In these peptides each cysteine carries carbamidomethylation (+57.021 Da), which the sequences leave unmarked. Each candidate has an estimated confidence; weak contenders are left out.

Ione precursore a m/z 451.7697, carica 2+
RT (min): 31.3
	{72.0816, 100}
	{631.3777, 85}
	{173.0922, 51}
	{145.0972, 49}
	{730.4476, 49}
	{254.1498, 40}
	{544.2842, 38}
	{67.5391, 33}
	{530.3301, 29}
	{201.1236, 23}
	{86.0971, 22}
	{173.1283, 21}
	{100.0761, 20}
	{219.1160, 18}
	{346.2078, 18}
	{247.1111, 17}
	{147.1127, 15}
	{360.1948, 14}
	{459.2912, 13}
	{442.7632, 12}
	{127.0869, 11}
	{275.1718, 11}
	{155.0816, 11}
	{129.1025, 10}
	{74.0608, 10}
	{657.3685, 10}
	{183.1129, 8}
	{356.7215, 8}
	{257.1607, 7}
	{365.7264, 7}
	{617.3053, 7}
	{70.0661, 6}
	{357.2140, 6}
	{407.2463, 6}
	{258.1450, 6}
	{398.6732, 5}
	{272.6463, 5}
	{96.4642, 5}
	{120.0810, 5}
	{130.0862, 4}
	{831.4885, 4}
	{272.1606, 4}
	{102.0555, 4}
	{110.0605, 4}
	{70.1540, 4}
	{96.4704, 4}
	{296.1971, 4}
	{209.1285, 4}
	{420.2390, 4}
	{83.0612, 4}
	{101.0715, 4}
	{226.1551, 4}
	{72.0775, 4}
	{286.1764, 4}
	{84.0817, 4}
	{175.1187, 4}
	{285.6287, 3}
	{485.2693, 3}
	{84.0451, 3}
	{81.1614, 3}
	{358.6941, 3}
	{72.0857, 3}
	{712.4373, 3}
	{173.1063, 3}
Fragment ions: 147.11 [y1+ +K], 275.17 [y2+ +Q], 346.21 [y3+ +A], 459.29 [y4+ +I], 530.33 [y5+ +A], 631.38 [y6+ +T], 730.45 [y7+ +V], 365.73 [y7++], 831.49 [y8+ +T], 173.09 [b2+ +AT], 272.16 [b3+ +V], 129.10 [y1-H2O+], 130.09 [y1-NH3+], 257.16 [y2-H2O+], 258.15 [y2-NH3+], 712.44 [y7-H2O+], 356.72 [y7-H2O++], 357.21 [y7-NH3++], 407.25 [y8-H2O++], 155.08 [b2-H2O+], 254.15 [b3-H2O+], 145.10 [a2+], 442.76 [precursor-H2O++], 173.13 [internal-TV-CO], 183.11 [internal-TV-H2O], 201.12 [internal-TV], 286.18 [internal-TAI], 72.08 [V immonium], 74.06 [T immonium], 84.05 [Q-NH3 immonium], 84.08 [K-NH3 immonium], 86.10 [L/I immonium], 101.07 [Q immonium]
Interpretation: ATVTAIAQK - 0.99
Modifications: none; Mass error: +1.7 ppm; Intensity explained: 72%; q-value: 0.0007; Neutral mass: 901.525 Da; Residues the ladder does not order: none

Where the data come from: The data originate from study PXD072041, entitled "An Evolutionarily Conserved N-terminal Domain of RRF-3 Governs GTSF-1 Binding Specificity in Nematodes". The study covers Caenorhabditis briggsae and Pristionchus pacificus. The sample: material: whole animals (gravid adults); genotype: wild type; treatment: IgG control (rabbit IgG); time: adult; extract: immunoprecipitation. Proteins were proteolysed with trypsin. Instrument and fragmentation method: Q Exactive Plus, HCD.